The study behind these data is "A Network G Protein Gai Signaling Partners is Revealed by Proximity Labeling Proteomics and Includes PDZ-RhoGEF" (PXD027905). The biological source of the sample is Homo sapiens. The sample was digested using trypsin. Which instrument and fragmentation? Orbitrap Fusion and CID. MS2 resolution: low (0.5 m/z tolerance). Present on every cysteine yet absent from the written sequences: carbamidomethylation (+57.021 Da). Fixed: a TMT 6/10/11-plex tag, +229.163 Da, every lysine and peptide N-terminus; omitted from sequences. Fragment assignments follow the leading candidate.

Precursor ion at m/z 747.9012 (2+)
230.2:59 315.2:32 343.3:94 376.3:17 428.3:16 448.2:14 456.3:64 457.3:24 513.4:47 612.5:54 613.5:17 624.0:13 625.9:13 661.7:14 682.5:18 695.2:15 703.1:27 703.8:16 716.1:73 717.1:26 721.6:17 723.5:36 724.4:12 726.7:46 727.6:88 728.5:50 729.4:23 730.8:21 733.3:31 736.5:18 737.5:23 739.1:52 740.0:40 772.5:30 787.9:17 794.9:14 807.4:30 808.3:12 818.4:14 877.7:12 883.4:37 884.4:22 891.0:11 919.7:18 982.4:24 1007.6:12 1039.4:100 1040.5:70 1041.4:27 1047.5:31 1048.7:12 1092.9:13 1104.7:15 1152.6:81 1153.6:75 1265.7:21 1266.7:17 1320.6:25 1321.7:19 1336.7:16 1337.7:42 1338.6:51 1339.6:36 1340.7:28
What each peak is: 448.2 = y4+, 723.5 = y6+ +FQ, 883.4 = y7+ +C, 982.4 = y8+ +V, 1039.4 = y9+ +G, 1152.6 = y10+ +I, 343.3 = b1+ +L, 456.3 = b2+ +I, 513.4 = b3+ +G, 612.5 = b4+ +V, 772.5 = b5+ +C, 919.7 = b6+ +F, 1047.5 = b7+ +Q, 1104.7 = b8+ +G, 1320.6 = b10+ +SE, 315.2 = a1+, 428.3 = a2+, 739.1 = parent-H2O++, 457.3 = b2+ 13C, 613.5 = b4+ 13C, 724.4 = y6+ 13C, 884.4 = y7+ 13C, 1040.5 = y9+ 13C, 1048.7 = b7+ 13C, 1153.6 = y10+ 13C, 1321.7 = b10+ 13C
Best hit: LIGVCFQGSER 99%
Mods: only the fixed ones; Mass error: +1.0 ppm; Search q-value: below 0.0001; Protein match: Tyrosine-protein kinase receptor UFO (AXL, P30530); Location: 600-610; Organism: Homo sapiens; Observed mass: 1493.788 Da